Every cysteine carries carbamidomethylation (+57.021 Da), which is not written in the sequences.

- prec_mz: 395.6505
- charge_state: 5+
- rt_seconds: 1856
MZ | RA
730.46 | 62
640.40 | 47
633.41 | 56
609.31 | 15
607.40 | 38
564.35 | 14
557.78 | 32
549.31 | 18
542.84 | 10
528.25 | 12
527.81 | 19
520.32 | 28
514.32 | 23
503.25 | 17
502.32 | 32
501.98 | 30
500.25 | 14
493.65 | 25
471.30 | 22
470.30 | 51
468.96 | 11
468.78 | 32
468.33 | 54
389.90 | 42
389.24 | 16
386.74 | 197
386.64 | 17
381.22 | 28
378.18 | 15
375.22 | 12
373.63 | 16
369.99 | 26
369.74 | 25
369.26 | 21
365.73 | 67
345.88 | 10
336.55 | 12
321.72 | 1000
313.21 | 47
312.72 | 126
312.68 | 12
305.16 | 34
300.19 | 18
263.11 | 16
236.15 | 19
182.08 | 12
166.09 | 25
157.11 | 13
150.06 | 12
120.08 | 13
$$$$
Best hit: AKQPAQKLAVGIKAVPNKL
Confidence: 80%
Next best: LRVVPNKLLGVLLMAAVPA - 5%
The fragments do not clearly separate these candidates.
Annotated peaks (first sequence): y4++ = 236.15 | b10+++ = 345.88 | b9++ = 468.78 | b14+++ = 468.96 | y9++ = 470.30 | y4 = 471.30 | y14+++ = 493.65 | b15+++ = 501.98 | b15+++ isotope = 502.32

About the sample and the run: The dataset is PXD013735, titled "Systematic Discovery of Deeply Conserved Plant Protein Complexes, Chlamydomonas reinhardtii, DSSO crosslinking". Organism: Chlamydomonas reinhardtii. The sample: run type: fraction series; strain: UTEX 90; material: whole-cell native extract; treatment: DSSO crosslinking (0.5 mM, 1 hour); extract: size exclusion chromatography fraction of native extract; fraction: SEC fraction 15. Protease: chymotrypsin. Fragmentation: CID; instrument: Orbitrap Fusion Lumos.